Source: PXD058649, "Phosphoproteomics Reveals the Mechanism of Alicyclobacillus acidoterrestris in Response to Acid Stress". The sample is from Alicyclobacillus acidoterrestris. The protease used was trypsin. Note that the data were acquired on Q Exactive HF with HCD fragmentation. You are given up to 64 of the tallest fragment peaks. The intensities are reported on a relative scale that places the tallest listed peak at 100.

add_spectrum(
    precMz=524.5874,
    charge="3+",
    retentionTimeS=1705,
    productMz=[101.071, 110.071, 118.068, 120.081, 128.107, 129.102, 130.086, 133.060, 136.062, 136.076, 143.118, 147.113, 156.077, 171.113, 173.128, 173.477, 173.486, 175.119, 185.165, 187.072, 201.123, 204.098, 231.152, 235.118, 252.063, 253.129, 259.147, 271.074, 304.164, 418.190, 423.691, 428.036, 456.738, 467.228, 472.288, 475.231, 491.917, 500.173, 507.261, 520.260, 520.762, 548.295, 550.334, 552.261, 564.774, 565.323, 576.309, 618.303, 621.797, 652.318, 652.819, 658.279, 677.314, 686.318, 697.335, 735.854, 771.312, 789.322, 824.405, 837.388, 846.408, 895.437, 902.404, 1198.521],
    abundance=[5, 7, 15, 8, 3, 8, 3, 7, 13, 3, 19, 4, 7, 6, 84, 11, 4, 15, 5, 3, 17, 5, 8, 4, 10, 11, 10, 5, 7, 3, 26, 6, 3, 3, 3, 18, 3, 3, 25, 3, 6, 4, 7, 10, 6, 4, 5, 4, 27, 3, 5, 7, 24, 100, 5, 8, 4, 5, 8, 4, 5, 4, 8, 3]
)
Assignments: 175.12 = y(1), 565.32 = y(4), 456.74 = y(7)++, 507.26 = y(8)++, 564.77 = y(9)++, 621.80 = y(10)++, 686.32 = y(11)++, 735.85 = y(12)++, 201.12 = b(2), 548.30 = y(4)-NH3, 824.41 = y(6)-NH3, 895.44 = y(7)-NH3, 677.31 = y(11)-H2O++, 173.13 = a(2), 120.08 = imm. F, 136.08 = imm. Y
Putative peptide: TVENDTAFEYARR (99%)
Formula: C67H102N20O24
Calculated mass: 1570.7376 Da
Precursor error: +1.8 ppm
Share of listed intensity explained: 51%
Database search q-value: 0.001
Protein's organism: Alicyclobacillus acidoterrestris
Order taken from the database: A7-E9, Y10-R12